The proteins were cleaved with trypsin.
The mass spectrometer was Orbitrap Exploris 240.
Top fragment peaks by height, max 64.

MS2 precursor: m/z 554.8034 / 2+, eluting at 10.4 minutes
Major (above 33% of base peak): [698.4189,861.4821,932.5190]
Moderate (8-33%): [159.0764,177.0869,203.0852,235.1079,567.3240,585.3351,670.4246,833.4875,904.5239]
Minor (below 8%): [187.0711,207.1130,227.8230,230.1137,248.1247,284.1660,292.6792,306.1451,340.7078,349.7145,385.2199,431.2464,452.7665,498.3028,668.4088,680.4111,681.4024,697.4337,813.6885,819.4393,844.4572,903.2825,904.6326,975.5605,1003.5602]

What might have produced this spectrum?
RVEISIYAAS (confidence 0.99)

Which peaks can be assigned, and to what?
159.0764 (y(2)-H2O), 177.0869 (y(2)), 207.1130 (internal YA-CO), 230.1137 (y(3)-H2O), 235.1079 (internal YA), 248.1247 (y(3)), 284.1660 (b(5)-H2O(2+)), 306.1451 (internal YAA), 340.7078 (b(6)-H2O(2+)), 349.7145 (b(6)(2+)), 385.2199 (b(3)), 431.2464 (b(7)(2+)), 498.3028 (b(4)), 567.3240 (b(5)-H2O), 585.3351 (b(5)), 670.4246 (a(6)), 680.4111 (b(6)-H2O), 698.4189 (b(6)), 833.4875 (a(7)), 844.4572 (b(7)-NH3), 861.4821 (b(7)), 904.5239 (a(8)), 932.5190 (b(8)), 975.5605 (a(9)), 1003.5602 (b(9))

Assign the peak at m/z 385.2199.
The peak at m/z 385.2199 is assigned to b(3), which represents the first 3 residues (RVE), charge 1+.

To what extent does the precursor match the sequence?
Using the theoretical m/z of 554.8035, one obtains an error of -0.2 ppm.